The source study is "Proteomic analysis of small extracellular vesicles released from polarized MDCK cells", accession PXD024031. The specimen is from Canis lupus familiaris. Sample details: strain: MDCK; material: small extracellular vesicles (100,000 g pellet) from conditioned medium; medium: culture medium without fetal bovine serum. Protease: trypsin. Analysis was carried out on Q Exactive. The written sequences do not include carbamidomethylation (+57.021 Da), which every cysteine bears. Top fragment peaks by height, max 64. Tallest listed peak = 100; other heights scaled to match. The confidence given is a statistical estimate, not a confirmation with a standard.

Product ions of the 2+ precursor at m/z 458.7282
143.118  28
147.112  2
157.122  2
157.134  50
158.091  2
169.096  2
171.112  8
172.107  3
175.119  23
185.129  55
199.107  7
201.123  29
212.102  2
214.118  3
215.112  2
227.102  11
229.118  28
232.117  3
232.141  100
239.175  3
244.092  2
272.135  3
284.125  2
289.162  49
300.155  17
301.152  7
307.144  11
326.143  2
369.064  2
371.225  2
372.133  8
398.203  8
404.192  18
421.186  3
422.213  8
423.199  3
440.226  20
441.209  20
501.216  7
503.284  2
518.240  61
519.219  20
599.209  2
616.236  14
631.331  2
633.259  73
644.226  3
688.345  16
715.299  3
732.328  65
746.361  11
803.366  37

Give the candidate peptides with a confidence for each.
LAVNDDNR
Posterior probability: 0.99
Close rivals: none

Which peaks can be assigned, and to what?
{"175.12": "y1", "289.16": "y2", "404.19": "y3", "519.22": "y4", "633.26": "y5", "732.33": "y6", "803.37": "y7", "185.13": "b2", "158.09": "y1-NH3", "272.14": "y2-NH3", "616.24": "y5-NH3", "715.30": "y6-NH3", "157.13": "a2", "143.12": "int AV-CO", "171.11": "int AV", "214.12": "int VN"}

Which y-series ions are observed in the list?
y1, y2, y3, y4, y5, y6 and y7.

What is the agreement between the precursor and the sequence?
Error +0.9 ppm vs. calculated m/z 458.7278.